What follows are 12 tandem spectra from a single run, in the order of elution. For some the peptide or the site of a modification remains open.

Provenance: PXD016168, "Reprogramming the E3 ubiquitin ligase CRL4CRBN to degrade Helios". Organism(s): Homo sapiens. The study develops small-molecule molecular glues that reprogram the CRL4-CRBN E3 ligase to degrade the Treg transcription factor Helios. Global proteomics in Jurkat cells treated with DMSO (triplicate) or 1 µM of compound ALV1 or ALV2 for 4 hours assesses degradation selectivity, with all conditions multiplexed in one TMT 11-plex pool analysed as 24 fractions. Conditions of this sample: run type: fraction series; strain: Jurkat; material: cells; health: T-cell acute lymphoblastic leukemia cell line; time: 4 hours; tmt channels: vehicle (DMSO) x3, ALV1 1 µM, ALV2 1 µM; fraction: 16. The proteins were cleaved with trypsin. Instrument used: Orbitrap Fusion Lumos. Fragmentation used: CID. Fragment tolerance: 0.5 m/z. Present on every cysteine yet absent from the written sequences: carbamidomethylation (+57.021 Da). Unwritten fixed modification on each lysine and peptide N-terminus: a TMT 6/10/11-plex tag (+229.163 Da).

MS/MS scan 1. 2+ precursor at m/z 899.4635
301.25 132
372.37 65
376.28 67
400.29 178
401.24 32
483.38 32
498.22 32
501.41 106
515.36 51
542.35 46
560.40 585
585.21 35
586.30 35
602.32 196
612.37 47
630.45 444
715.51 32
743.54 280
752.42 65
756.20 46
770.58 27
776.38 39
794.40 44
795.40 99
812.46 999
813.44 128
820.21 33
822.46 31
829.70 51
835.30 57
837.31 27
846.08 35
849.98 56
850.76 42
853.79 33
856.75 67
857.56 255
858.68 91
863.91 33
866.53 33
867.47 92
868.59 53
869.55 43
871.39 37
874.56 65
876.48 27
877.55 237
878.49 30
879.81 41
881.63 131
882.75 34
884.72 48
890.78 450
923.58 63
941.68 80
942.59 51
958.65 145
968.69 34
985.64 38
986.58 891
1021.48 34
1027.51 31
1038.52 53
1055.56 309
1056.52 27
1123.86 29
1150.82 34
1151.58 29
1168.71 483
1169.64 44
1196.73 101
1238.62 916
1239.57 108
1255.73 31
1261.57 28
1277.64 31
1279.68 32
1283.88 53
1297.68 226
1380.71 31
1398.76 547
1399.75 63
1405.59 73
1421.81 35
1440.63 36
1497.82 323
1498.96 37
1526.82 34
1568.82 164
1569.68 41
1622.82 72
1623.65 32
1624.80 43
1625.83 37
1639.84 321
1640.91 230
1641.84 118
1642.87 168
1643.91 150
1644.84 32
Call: AVTELNEPLSNED[Dehydrated]R (confidence 0.70)
Peak labels:
301.25	b1
372.37	a2
400.29	b2
401.24	y3
483.38	b3-H2O
498.22	y4-NH3
501.41	b3
515.36	y4
602.32	y5
612.37	b4-H2O
630.45	b4
743.54	b5
794.40	y7-H2O
795.40	y7-NH3
812.46	y7
813.44	y7 13C
857.56	b6
858.68	b6 13C
890.78	p-H2O^2
923.58	y8-H2O
941.68	y8
942.59	y8 13C
958.65	a7
968.69	b7-H2O
986.58	b7
1038.52	y9-NH3
1055.56	y9
1056.52	y9 13C
1168.71	y10
1169.64	y10 13C
1196.73	b9
1279.68	y11-H2O
1283.88	b10
1297.68	y11
1398.76	y12
1399.75	y12 13C
1497.82	y13
1526.82	b12

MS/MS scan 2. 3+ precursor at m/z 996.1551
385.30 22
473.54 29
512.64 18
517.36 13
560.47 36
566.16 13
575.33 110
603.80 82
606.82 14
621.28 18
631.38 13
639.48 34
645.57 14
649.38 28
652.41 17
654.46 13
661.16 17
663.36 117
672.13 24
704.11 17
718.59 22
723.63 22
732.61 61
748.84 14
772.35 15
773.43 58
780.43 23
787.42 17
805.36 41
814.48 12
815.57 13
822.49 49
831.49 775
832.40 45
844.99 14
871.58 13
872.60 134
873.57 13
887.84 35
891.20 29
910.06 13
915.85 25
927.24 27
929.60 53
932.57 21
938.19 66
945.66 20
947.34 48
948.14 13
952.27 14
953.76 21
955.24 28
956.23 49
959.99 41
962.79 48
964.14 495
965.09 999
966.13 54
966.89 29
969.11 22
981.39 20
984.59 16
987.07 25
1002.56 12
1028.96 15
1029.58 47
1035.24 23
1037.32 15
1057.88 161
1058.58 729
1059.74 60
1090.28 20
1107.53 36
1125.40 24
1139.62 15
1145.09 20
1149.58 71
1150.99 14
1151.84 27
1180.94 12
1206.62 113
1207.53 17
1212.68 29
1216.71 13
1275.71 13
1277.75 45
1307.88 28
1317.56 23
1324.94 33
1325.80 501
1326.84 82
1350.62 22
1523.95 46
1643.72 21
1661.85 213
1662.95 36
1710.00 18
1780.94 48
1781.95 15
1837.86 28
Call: GTEAGQVGEPGIPTGEAGPSCSSASD[Dehydrated]K (confidence 0.45); or GTEAGQVGEPGIPTGEAGPSCSS[Dehydrated]ASDK (confidence 0.15); or GTEAGQVGEPGIPTGEAGPSCSSAS[Dehydrated]DK (confidence 0.10); or GTEAGQVGEPGIPTGEAGPS[Dehydrated]CSSASDK (confidence 0.05)
The doubt is over which residue is modified.
Peak labels (first sequence):
560.47	y3
575.33	y9^2
603.80	y10^2
639.48	y11^2
663.36	b12^2
718.59	y5
732.61	y13^2
773.43	b6
805.36	y6
822.49	y15-H2O^2
831.49	y15^2
872.60	b7
873.57	b7 13C
891.20	b17^2
929.60	b8
965.09	y18^2
1029.58	y19^2
1057.88	y20^2
1058.58	b9
1059.74	b9 13C
1107.53	y21^2
1149.58	y9
1206.62	y10
1207.53	y10 13C
1212.68	b11
1277.75	y11
1325.80	b12
1326.84	b12 13C
1350.62	y26^2
1523.95	b14
1661.85	y15
1662.95	y15 13C
1780.94	b17
1781.95	b17 13C
1837.86	b18

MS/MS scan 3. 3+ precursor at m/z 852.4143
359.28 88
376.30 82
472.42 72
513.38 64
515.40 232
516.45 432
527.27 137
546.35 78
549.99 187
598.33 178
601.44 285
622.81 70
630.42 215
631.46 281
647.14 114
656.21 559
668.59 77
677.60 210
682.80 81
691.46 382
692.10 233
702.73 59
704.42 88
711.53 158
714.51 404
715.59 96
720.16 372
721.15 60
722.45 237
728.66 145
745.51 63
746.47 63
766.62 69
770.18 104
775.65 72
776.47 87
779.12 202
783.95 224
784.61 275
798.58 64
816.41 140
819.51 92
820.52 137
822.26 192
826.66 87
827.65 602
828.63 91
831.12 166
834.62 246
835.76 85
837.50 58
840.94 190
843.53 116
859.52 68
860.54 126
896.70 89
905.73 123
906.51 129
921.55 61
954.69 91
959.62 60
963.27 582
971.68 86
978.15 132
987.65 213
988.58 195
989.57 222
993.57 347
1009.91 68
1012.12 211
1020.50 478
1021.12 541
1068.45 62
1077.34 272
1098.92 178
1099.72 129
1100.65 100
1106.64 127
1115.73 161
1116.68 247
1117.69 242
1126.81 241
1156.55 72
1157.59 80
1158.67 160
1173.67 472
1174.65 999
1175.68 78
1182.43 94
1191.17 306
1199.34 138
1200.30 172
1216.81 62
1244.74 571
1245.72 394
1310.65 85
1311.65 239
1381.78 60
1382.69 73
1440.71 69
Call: EIELLCQEHGQEN[Deamidated]DDLVQR (confidence 0.80); or EIELLCQEHGQENDDLVQ[Deamidated]R (confidence 0.15)
The doubt is over which residue is modified.
Peak labels (first sequence):
359.28	b1
472.42	b2
515.40	y4
601.44	b3
630.42	y5
656.21	y11^2
691.46	b9^2
714.51	b4
715.59	b4 13C
720.16	b10^2
745.51	y6
783.95	b11^2
827.65	b5
828.63	b5 13C
860.54	y7
921.55	y15^2
954.69	b14-H2O^2
959.62	a6
963.27	b14^2
978.15	y16^2
987.65	b6
989.57	y8
1012.12	b15-H2O^2
1021.12	b15^2
1115.73	b7
1156.55	y10-H2O
1157.59	y10-NH3
1174.65	y10
1175.68	y10 13C
1191.17	b18^2
1216.81	a8
1244.74	b8
1245.72	b8 13C
1311.65	y11
1381.78	b9
1440.71	y12

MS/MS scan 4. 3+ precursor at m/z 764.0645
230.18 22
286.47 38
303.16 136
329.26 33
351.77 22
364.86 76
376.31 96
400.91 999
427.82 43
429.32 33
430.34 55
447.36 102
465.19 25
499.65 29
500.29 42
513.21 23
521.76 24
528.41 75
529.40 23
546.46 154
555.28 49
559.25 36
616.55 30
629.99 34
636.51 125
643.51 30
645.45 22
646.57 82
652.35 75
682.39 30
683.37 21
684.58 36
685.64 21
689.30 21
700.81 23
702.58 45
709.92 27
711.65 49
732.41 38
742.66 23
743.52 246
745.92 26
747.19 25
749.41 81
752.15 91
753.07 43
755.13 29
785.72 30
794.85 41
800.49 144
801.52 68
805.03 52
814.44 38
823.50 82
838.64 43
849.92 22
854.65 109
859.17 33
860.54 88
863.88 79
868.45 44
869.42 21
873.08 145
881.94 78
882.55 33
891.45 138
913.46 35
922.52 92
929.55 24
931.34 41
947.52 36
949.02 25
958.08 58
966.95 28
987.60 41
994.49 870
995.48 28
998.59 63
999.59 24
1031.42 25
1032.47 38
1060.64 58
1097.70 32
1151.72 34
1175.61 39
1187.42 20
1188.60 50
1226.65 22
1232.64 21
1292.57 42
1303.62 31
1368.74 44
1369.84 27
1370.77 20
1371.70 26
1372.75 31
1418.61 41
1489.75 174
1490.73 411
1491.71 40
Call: EEDGSLSLDGADST[Dehydrated]GVVAK (confidence 0.30); or EEDGSLSLDGADS[Dehydrated]TGVVAK (confidence 0.05)
The doubt is over which residue is modified.
Peak labels (first sequence):
376.31	y1
447.36	y2
546.46	y3
645.45	y4
702.58	y5
823.50	b15^2
854.65	y7-H2O
860.54	b6
873.08	b16^2
922.52	b17^2
947.52	b7
987.60	y8
1060.64	b8
1175.61	b9
1232.64	b10
1303.62	b11
1418.61	b12

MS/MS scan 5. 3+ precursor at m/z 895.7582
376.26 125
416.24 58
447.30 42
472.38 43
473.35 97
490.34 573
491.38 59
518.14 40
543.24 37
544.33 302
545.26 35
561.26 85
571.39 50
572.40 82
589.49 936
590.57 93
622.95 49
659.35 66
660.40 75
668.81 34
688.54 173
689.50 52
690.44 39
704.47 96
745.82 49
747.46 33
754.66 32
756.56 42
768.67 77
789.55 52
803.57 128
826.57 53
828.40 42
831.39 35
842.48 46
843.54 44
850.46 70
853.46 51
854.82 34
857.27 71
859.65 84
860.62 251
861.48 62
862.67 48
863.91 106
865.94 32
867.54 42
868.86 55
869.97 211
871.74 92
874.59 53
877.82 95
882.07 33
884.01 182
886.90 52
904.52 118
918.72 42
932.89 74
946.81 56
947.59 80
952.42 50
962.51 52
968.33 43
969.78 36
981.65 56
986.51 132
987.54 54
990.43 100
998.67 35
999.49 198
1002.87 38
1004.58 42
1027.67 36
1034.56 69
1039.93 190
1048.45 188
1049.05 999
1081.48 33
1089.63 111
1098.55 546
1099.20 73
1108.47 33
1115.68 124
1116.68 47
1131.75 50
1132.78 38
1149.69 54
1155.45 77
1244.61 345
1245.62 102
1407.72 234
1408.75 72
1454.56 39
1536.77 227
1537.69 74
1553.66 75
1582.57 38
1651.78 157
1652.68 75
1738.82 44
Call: WQPDTEEEYEDSSGN[Deamidated]VVNK (confidence 0.98)
Modifications: deamidation on N15
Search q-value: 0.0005
Peak labels:
376.26	y1
416.24	b1
472.38	y2-H2O
473.35	y2-NH3
490.34	y2
491.38	y2 13C
544.33	b2
545.26	b2 13C
572.40	y3-NH3
589.49	y3
590.57	y3 13C
688.54	y4
689.50	y4 13C
704.47	b9^2
756.56	b4
803.57	y5
826.57	b11^2
850.46	y13^2
860.62	y6
861.48	y6 13C
869.97	b12^2
904.52	b13-H2O^2
947.59	y7
986.51	b6
987.54	b6 13C
990.43	b15-H2O^2
999.49	b15^2
1034.56	y8
1039.93	b16-H2O^2
1049.05	b16^2
1089.63	b17-H2O^2
1098.55	b17^2
1115.68	b7
1116.68	b7 13C
1149.69	y9
1244.61	b8
1245.62	b8 13C
1407.72	b9
1408.75	b9 13C
1536.77	b10
1537.69	b10 13C
1651.78	b11
1652.68	b11 13C
1738.82	b12

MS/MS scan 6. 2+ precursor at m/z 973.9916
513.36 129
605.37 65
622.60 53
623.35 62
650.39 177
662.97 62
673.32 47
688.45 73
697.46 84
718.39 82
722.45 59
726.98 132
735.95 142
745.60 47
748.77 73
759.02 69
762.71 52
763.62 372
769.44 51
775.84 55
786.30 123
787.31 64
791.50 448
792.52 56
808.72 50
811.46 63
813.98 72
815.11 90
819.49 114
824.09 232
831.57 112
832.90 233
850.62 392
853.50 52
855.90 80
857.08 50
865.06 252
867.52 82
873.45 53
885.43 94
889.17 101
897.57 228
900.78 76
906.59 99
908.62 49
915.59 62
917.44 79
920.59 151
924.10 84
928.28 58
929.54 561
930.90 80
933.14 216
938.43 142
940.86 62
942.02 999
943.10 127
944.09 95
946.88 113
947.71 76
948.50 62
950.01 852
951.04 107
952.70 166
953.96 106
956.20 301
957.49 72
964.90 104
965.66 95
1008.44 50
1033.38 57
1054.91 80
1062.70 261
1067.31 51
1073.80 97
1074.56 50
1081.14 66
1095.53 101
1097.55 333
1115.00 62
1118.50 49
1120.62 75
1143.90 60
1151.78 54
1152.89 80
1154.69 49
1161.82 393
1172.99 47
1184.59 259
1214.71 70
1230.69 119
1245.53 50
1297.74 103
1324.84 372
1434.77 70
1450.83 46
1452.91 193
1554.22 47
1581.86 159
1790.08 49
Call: GILHLSPDVYQEM[Oxidation]EA (confidence 0.99)
Modifications: oxidation on M13
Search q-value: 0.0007
Peptide ends: one end was not made by the enzyme
Peak labels:
513.36	b3
605.37	y5-H2O
622.60	a4
623.35	y5
650.39	b4
726.98	b11^2
745.60	b5-H2O
763.62	b5
769.44	y6-NH3
786.30	y6
787.31	y6 13C
791.50	b12^2
850.62	b6
865.06	b13^2
867.52	y7-H2O
885.43	y7
929.54	b14^2
947.71	b7
964.90	p-H2O^2
1062.70	b8
1097.55	y9
1143.90	b9-H2O
1161.82	b9
1184.59	y10
1297.74	y11
1324.84	b10
1452.91	b11
1581.86	b12

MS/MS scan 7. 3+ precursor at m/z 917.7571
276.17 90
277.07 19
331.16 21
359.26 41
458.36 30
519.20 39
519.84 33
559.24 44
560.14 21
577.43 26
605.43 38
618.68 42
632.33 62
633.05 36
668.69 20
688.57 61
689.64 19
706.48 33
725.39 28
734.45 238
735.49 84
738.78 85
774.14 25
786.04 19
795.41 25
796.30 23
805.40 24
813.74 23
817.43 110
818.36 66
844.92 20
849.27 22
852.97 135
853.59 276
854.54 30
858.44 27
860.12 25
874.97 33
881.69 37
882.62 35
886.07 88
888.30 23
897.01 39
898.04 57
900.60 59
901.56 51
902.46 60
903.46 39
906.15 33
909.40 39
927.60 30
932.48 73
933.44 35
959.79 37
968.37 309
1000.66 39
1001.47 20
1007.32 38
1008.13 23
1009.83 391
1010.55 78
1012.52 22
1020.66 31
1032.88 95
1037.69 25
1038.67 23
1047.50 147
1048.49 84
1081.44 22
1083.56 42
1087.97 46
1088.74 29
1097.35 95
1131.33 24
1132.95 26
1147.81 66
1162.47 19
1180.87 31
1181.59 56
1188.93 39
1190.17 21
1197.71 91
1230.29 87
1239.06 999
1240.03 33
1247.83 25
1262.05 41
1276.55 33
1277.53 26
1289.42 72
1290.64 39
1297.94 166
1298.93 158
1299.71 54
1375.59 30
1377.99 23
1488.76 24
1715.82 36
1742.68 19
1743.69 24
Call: EVFEFRPELVNDDDEEADD[Dehydrated]TR (confidence 0.25); or EVFEFRPELVNDD[Dehydrated]DEEADDTR (confidence 0.20); or EVFEFRPELVNDDDEEAD[Dehydrated]DTR (confidence 0.20); or EVFEFRPELVNDDDEE[Dehydrated]ADDTR (confidence 0.10)
The doubt is over which residue is modified.
Peak labels (first sequence):
276.17	y2
359.26	b1
458.36	b2
559.24	y5
560.14	y5 13C
577.43	a3
605.43	b3
734.45	b4
735.49	b4 13C
738.78	b10^2
817.43	y7
818.36	y7 13C
852.97	b12^2
881.69	b5
932.48	y8
933.44	y8 13C
968.37	b14^2
1009.83	y17^2
1020.66	b6-NH3
1032.88	b15^2
1037.69	b6
1047.50	y9
1048.49	y9 13C
1097.35	b16^2
1147.81	y19^2
1162.47	y10
1276.55	y11
1277.53	y11 13C
1375.59	y12
1488.76	y13

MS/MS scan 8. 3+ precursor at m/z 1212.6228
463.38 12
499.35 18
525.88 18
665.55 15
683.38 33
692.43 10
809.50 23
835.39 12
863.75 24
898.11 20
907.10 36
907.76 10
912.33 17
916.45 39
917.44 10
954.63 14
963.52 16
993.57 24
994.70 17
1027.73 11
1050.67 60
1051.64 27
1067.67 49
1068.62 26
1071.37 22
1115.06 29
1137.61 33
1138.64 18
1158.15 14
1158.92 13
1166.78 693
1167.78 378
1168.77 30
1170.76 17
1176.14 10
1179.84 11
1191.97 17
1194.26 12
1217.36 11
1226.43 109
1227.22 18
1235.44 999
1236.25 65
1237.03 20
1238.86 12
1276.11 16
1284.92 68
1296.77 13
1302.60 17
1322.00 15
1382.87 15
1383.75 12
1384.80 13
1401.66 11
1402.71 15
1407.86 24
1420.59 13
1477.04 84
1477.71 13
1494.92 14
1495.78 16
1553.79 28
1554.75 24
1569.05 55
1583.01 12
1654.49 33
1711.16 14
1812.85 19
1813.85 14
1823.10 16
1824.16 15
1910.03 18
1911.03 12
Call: VGLPSPSSLVPGSSSQLSGN[Deamidated]GNSGTSGPSGSTTSK at M+1 (confidence 0.75); or VGLPSPSSLVPGSSSQLSGNGN[Deamidated]SGTSGPSGSTTSK at M+1 (confidence 0.15)
Peak labels (first sequence):
683.38	b5
809.50	y6
863.75	y17^2
907.10	y18^2
993.57	y8
994.70	y8 13C
1050.67	y9
1051.64	y9 13C
1067.67	b9
1068.62	b9 13C
1071.37	y21^2
1137.61	y10
1138.64	y10 13C
1166.78	b10
1167.78	b10 13C
1226.43	y25-H2O^2 or y25-NH3^2
1235.44	y25^2
1407.86	b13
1477.04	y30^2 or b31-H2O^2
1553.79	y15
1554.75	y15 13C
1569.05	y32^2
1812.85	y18
1813.85	y18 13C
1823.10	b17
1824.16	b17 13C
1910.03	b18
1911.03	b18 13C

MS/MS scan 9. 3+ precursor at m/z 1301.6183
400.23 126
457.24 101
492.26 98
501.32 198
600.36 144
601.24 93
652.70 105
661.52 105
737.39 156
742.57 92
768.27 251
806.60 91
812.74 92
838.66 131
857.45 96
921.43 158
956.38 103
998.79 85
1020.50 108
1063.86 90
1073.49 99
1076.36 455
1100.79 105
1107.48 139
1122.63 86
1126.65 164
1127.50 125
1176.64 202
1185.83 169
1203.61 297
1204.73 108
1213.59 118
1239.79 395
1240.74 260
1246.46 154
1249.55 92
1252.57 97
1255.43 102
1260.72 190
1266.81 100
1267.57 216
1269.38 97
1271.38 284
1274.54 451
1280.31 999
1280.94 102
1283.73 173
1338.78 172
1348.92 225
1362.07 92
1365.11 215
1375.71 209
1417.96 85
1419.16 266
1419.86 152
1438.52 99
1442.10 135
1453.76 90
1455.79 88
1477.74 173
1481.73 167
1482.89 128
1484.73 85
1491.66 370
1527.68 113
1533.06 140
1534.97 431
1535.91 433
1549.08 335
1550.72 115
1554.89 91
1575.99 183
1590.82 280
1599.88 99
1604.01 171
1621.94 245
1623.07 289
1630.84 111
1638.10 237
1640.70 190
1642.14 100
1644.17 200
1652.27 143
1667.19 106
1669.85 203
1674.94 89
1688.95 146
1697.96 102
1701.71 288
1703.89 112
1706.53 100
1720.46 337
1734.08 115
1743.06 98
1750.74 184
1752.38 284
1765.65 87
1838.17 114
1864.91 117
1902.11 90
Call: M[Oxidation]DQADDVSCPLLN[Deamidated]SCLSESPVVLQCTHVTPQR (confidence 0.60); or M[Oxidation]DQADDVSCPLLNSCLSESPVVLQ[Deamidated]CTHVTPQR (confidence 0.30)
Peak labels (first sequence):
400.23	y3
492.26	b2
501.32	y4
600.36	y5
737.39	y6
838.66	y7
921.43	b6
1020.50	b7
1107.48	b8
1126.65	y9
1127.50	y9 13C
1213.59	y21^2
1239.79	y10
1240.74	y10 13C
1249.55	b9-H2O
1267.57	b9
1338.78	y11
1419.86	y12-H2O
1477.74	b11
1491.66	y26^2
1534.97	y13
1535.91	y13 13C
1549.08	y27^2
1590.82	b12
1621.94	y14
1623.07	y14 13C
1652.27	b27^2
1706.53	y30^2
1752.38	b29^2
1864.91	b31^2

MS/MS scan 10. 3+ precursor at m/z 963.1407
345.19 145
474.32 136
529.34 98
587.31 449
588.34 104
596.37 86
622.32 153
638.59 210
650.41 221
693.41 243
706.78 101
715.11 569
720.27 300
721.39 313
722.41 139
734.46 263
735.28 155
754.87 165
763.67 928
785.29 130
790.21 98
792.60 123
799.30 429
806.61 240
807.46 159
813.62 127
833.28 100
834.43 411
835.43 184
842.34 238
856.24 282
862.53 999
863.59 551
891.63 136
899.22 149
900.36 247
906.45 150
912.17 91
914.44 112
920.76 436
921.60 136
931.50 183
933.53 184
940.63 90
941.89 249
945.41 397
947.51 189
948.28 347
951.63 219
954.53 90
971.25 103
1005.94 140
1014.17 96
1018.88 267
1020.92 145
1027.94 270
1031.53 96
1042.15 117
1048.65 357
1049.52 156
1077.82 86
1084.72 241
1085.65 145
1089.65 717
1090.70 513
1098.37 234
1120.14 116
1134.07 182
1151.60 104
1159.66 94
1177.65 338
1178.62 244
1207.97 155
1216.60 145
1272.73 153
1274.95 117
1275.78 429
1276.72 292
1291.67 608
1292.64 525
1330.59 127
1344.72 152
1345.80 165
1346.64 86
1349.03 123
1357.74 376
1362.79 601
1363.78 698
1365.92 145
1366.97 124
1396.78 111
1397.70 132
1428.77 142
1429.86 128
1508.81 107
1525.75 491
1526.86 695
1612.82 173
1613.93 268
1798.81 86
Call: DEIFQVQWSPHNETILASS[Formyl]GTDR (confidence 0.35); or DEIFQVQWSPHNETILAS[Formyl]SGTDR (confidence 0.30); or DEIFQVQWSPHNETILASSGT[Formyl]DR (confidence 0.20)
The doubt is over which residue is modified.
Peak labels (first sequence):
345.19	b1
474.32	b2
587.31	b3
588.34	b3 13C
650.41	y6
715.11	y13^2
721.39	y7
722.41	y7 13C
734.46	b4
735.28	b4 13C
763.67	y14^2
790.21	b11-H2O^2
799.30	b11^2
834.43	y8
835.43	y8 13C
856.24	b12^2
862.53	b5
863.59	b5 13C
920.76	b13^2
947.51	y9
971.25	b14^2
1031.53	y10-NH3
1048.65	y10
1049.52	y10 13C
1077.82	y19^2
1089.65	b7
1090.70	b7 13C
1159.66	y11-H2O
1177.65	y11
1178.62	y11 13C
1207.97	y21^2
1275.78	b8
1276.72	b8 13C
1291.67	y12
1292.64	y12 13C
1344.72	b9-H2O
1362.79	b9
1428.77	y13
1429.86	y13 13C
1508.81	y14-NH3
1525.75	y14
1612.82	y15
1798.81	y16

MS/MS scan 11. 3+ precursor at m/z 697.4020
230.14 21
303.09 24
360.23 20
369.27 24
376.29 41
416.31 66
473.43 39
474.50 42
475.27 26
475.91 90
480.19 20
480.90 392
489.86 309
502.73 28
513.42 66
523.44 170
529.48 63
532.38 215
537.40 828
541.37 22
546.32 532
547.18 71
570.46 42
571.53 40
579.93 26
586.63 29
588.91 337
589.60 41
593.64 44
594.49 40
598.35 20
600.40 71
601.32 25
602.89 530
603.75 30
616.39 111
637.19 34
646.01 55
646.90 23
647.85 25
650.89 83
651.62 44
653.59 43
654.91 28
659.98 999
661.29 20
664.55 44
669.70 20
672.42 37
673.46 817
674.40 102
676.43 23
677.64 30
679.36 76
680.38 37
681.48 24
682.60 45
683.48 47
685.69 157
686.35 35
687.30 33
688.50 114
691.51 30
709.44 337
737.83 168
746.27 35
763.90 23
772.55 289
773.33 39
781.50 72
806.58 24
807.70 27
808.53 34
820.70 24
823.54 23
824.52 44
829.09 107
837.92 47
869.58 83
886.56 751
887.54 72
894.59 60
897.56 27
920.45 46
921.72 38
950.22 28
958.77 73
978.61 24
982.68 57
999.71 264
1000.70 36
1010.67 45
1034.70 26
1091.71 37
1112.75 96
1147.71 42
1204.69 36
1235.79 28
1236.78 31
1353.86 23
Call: ALVSHN[Ammonia-loss]GSLINVGSLLQR (confidence 0.70)
Peak labels:
416.31	y3
489.86	b8^2
513.42	b3
529.48	y4
537.40	b9-H2O^2
546.32	b9^2
602.89	b10^2
616.39	y5
650.89	b11-H2O^2
659.98	b11^2
673.46	y6
674.40	y6 13C
677.64	y13^2
709.44	b12^2
737.83	b13^2
772.55	y7
829.09	b15-H2O^2
869.58	y8-NH3
886.56	y8
887.54	y8 13C
894.59	b16^2
978.61	b8
999.71	y9
1000.70	y9 13C
1091.71	b9
1112.75	y10
1204.69	b10
1353.86	y13

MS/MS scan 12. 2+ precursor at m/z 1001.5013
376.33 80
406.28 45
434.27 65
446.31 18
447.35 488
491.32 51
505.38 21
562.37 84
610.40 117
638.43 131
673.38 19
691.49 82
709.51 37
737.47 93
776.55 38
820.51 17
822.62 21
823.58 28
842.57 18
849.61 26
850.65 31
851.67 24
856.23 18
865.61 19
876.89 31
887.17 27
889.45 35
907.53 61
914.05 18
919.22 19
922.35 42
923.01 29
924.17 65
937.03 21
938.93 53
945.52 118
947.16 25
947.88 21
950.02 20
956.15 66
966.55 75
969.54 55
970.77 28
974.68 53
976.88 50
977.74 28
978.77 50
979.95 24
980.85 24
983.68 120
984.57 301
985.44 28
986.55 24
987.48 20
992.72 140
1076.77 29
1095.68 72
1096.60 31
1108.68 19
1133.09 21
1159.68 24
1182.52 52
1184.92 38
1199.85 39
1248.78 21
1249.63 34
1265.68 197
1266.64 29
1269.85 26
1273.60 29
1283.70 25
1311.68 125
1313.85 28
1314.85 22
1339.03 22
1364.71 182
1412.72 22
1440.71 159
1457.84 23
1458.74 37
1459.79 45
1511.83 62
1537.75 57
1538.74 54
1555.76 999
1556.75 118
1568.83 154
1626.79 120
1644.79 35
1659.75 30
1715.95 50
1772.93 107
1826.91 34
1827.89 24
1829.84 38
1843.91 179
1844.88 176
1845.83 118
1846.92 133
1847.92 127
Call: GFGFVD[Dehydrated]FNSEEDAK (confidence 0.45); or GFGFVDFNS[Dehydrated]EEDAK (confidence 0.20)
The doubt is over which residue is modified.
Peak labels (first sequence):
376.33	y1
406.28	a2
434.27	b2
447.35	y2
491.32	b3
562.37	y3
610.40	a4
638.43	b4
673.38	y4-H2O
691.49	y4
709.51	a5
737.47	b5
820.51	y5
889.45	y6-H2O
907.53	y6
992.72	p-H2O^2
1095.68	b8
1096.60	b8 13C
1182.52	b9
1265.68	y9
1266.64	y9 13C
1283.70	a10
1311.68	b10
1364.71	y10
1412.72	a11
1440.71	b11
1511.83	y11
1537.75	b12-H2O
1555.76	b12
1556.75	b12 13C
1568.83	y12
1626.79	b13
1715.95	y13